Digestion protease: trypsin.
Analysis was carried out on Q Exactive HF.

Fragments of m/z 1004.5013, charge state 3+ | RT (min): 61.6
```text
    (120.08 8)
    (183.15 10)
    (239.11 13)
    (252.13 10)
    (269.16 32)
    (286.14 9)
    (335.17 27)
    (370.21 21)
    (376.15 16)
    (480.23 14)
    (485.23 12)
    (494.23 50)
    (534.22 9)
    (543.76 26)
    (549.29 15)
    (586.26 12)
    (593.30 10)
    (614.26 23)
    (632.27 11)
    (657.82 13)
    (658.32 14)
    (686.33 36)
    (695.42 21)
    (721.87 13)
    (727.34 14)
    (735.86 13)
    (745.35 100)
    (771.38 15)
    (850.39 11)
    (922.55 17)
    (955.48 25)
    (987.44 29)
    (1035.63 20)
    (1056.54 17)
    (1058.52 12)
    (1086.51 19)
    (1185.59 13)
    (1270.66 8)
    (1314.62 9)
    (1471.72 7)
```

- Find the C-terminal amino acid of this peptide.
  Leucine or isoleucine (L/I).

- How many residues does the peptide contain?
  It has 28 residues.

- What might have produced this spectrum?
  [Gln->pyro-Glu]-QPAMPREGHVVEGVAAETITPIPYDTHI (0.99)

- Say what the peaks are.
  * 239.11 = int(TH)
* 252.13 = a3
* 269.16 = y2
* 286.14 = int(VEG)
* 370.21 = y3
* 376.15 = int(PYD)
* 480.23 = int(REGH)
* 485.23 = y4
* 494.23 = b9++
* 543.76 = b10++
* 593.30 = b11++
* 614.26 = int(PYDTH)
* 657.82 = b12++
* 658.32 = b12++ iso1
* 686.33 = b13++
* 727.34 = y6-H2O
* 735.86 = b14++
* 745.35 = y6
* 771.38 = b15++
* 850.39 = b8
* 955.48 = y8
* 987.44 = b9
* 1056.54 = y9
* 1058.52 = a10
* 1086.51 = b10
* 1185.59 = b11
* 1270.66 = y11
* 1314.62 = b12

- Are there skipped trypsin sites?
  The peptide has 1, after R6.

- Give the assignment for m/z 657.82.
  At m/z 657.82: b12++, corresponding to the first 12 residues (QPAMPREGHVVE), charge 2+.